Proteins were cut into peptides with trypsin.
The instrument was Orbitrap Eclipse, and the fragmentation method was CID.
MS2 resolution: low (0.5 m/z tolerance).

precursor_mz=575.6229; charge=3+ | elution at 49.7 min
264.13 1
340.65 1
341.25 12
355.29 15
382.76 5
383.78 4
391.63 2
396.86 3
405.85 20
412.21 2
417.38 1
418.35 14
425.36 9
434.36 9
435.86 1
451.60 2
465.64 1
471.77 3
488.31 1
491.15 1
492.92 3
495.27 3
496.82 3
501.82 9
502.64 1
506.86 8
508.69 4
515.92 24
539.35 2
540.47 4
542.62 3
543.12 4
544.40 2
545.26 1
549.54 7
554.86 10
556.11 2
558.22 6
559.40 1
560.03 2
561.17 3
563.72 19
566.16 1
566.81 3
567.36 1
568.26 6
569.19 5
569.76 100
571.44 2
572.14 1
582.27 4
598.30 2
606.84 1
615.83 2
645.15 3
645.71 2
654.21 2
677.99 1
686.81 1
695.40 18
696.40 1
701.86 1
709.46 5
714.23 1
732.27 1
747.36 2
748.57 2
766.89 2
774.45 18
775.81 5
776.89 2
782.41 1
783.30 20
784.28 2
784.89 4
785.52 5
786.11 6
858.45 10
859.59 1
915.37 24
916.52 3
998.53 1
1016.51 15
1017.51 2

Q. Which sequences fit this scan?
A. [TMTpro]-LPGHTGYLSC[Carbamidomethyl]C[Carbamidomethyl]R
ID confidence: 99%

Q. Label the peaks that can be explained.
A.
* 355.29 = b(4)++
* 405.85 = b(5)++
* 418.35 = b(1)
* 425.36 = b(6)-H2O++
* 434.36 = b(6)++
* 495.27 = y(3)
* 506.86 = b(7)-H2O++
* 508.69 = y(8)++
* 515.92 = b(7)++
* 569.76 = precursor-H2O+++
* 582.27 = y(4)
* 695.40 = y(5)
* 696.40 = y(5) M+1
* 709.46 = b(4)
* 858.45 = y(6)
* 859.59 = y(6) M+1
* 915.37 = y(7)
* 916.52 = y(7) M+1
* 1016.51 = y(8)
* 1017.51 = y(8) M+1

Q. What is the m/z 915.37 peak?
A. m/z 915.37 is assigned as y(7), that is, the last 7 residues (GYLSCCR), charge 1+.